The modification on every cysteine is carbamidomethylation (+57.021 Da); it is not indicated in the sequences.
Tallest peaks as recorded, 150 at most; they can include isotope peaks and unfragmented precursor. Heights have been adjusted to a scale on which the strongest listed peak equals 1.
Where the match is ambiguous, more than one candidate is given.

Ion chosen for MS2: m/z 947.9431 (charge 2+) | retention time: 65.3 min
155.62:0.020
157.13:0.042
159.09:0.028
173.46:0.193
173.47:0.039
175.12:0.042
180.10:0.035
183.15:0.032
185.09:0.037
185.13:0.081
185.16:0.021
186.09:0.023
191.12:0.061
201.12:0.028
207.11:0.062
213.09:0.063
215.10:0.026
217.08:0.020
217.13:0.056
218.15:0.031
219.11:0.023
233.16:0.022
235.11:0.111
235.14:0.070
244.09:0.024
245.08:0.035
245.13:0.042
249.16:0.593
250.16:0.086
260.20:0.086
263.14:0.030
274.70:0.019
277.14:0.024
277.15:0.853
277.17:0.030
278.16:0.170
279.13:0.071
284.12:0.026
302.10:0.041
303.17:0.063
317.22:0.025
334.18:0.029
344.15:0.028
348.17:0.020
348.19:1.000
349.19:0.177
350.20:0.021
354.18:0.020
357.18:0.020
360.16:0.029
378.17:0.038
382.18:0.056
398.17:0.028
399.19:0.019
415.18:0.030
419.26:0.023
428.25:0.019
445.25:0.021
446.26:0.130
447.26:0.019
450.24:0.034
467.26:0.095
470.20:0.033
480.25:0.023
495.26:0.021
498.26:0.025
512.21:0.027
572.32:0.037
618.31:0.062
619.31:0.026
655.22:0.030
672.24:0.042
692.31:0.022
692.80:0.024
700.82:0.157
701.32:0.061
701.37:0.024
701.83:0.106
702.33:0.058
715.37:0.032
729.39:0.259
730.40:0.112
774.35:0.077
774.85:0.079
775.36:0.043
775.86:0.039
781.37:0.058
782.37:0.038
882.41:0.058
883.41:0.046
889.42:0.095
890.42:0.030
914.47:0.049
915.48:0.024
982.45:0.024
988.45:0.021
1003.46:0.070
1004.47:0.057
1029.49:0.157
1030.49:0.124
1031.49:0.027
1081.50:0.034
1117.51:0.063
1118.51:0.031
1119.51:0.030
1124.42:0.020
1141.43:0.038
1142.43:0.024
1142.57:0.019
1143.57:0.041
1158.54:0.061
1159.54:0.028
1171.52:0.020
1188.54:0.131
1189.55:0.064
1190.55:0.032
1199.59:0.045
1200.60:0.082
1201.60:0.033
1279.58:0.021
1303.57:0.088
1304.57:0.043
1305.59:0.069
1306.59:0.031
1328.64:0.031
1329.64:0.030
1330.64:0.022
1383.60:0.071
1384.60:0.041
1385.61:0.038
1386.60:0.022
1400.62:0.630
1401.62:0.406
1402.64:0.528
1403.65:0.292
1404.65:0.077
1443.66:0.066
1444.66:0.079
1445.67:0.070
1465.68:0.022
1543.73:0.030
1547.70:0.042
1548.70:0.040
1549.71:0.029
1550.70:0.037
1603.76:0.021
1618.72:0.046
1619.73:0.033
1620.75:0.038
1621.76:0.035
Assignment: IYAFPDANNCPWGELK
Certainty: near certain
Mods: only the fixed ones; Formula: C87H123N21O25S; Mass error: -0.2 ppm; Intensity explained: 62%; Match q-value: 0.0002; Precursor neutral mass: 1893.872 Da
Fragment assignments: 260.20 is y2 +LK, 446.26 is y4 +GE, 729.39 is y6 +PW, 889.42 is y7 +C, 1003.46 is y8 +N, 1117.51 is y9 +N, 1188.54 is y10 +A, 1303.57 is y11 +D, 1400.62 is y12 +P, 700.82 is y12^2+, 1547.70 is y13 +F, 774.35 is y13^2+, 1618.72 is y14 +A, 277.15 is b2 +IY, 348.19 is b3 +A, 495.26 is b4 +F, 428.25 is y4-H2O, 1171.52 is y10-NH3, 1383.60 is y12-NH3, 692.31 is y12-NH3^2+, 988.45 is b9-H2O, 249.16 is a2, 467.26 is a4, 185.09 is int(PD-CO), 186.09 is int(AN), 191.12 is int(AF-CO), 207.11 is int(YA-CO), 213.09 is int(PD), 217.13 is int(FP-CO), 219.11 is int(AF), 235.11 is int(YA), 245.13 is int(FP), 284.12 is int(PDA), 360.16 is int(FPD), 382.18 is int(YAF), 398.17 is int(PDAN), 470.20 is int(PWGE), 512.21 is int(PDANN), 672.24 is int(PDANNC), 159.09 is Imm-W, 250.16 is a2 13C, 278.16 is b2 13C, 349.19 is b3 13C, 350.20 is b3 13C2, 447.26 is y4 13C, 692.80 is y12-NH3^2+ 13C, 701.32 is y12^2+ 13C, 730.40 is y6 13C, 774.85 is y13^2+ 13C, 775.36 is y13^2+ 13C2, 775.86 is y13^2+ 13C3, 890.42 is y7 13C, 1004.47 is y8 13C, 1118.51 is y9 13C, 1119.51 is y9 13C2, 1189.55 is y10 13C, 1190.55 is y10 13C2, 1304.57 is y11 13C, 1384.60 is y12-NH3 13C, 1385.61 is y12-NH3 13C2, 1386.60 is y12-NH3 13C3, 1401.62 is y12 13C, 1548.70 is y13 13C, 1549.71 is y13 13C2, 1550.70 is y13 13C3, 1619.73 is y14 13C

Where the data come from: Enzyme: trypsin. Fragmentation was carried out by HCD, with Orbitrap Fusion as the instrument.